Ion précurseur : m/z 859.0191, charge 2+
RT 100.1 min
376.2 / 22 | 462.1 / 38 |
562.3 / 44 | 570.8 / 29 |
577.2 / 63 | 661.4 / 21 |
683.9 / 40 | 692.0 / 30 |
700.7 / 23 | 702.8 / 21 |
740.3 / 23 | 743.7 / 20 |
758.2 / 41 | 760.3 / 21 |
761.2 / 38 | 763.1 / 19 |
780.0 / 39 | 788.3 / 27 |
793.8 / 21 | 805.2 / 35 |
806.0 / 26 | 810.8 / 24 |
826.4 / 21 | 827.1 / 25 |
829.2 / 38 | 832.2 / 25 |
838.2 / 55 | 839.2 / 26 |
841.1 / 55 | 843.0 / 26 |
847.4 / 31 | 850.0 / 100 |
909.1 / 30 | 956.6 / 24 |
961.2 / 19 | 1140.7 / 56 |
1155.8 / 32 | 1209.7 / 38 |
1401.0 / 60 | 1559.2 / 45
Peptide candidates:
- (tmt)-SPYPSPVVVSVK(tmt) (99%)
Modifications: a TMT 6/10/11-plex tag on the N-terminus and a TMT 6/10/11-plex tag on K12
Calculated monoisotopic mass: 1716.0228 Da
Share of listed intensity explained: 41%
Backbone bonds with an ion: 7 of 11
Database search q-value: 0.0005
From protein: DNA double-strand break repair Rad50 ATPase (PAPYR_5885, A0ABQ8UKV2)
Protein's organism: Paratrimastix pyriformis
Marked peaks: 376.2 y1 | 562.3 y3 | 661.4 y4 | 760.3 y5 | 956.6 y7 | 1140.7 y9 | 570.8 y9++ | 1401.0 y11 | 700.7 y11++ | 577.2 b3 | 761.2 b5 | 1155.8 b9 | 692.0 y11-H2O++ | 850.0 p-H2O++

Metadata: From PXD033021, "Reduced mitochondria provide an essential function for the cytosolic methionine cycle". Sample organism: Paratrimastix pyriformis. Sample conditions: material: cells; tmt channels: differential centrifugation subcellular fractions (LOPIT). The proteins were cleaved with trypsin. Spectra were recorded on Orbitrap Fusion using CID fragmentation. Fragment tolerance: 0.5 m/z.